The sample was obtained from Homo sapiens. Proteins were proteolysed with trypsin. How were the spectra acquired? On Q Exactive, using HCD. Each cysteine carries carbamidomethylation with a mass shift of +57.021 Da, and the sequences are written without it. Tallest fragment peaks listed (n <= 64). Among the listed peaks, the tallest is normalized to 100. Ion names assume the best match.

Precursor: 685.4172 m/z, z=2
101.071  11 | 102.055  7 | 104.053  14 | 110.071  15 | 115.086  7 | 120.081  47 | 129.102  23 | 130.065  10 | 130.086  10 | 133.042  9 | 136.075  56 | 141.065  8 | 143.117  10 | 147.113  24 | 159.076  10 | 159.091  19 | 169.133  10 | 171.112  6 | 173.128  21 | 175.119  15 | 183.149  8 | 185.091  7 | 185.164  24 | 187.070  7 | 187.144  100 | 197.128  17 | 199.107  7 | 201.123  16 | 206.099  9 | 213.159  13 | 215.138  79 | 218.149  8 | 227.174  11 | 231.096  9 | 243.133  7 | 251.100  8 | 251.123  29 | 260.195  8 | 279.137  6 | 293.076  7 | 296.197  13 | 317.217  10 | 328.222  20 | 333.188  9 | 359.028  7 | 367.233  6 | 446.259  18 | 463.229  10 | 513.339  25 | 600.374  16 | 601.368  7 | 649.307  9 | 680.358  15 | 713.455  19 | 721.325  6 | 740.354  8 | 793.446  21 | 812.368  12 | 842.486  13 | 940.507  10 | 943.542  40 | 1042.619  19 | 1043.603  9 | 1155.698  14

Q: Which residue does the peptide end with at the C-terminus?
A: Residue: lysine (K).

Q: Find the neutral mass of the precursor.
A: Computed: 1368.820 Da. Method: (m/z − 1.00728) × 2.

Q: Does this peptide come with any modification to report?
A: No, none to report.

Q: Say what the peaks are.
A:
147.113 → y1 +K
218.149 → y2 +A
317.217 → y3 +V
513.339 → y5 +PV
600.374 → y6 +S
713.455 → y7 +L
842.486 → y8 +E
943.542 → y9 +T
1042.619 → y10 +V
1155.698 → y11 +I
215.138 → b2 +TI
328.222 → b3 +I
129.102 → y1-18
130.086 → y1-17
201.123 → y2-17
197.128 → b2-18
187.144 → a2
143.117 → int VA-28
171.112 → int VA
185.091 → int SP
185.164 → int IV-28
213.159 → int IV
227.174 → int II
231.096 → int TE
243.133 → int EL
296.197 → int PVV
367.233 → int PVVA
102.055 → immonium E

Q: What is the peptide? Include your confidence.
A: TIIVTELSPVVAK
ID confidence: 99%

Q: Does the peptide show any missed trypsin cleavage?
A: There are none.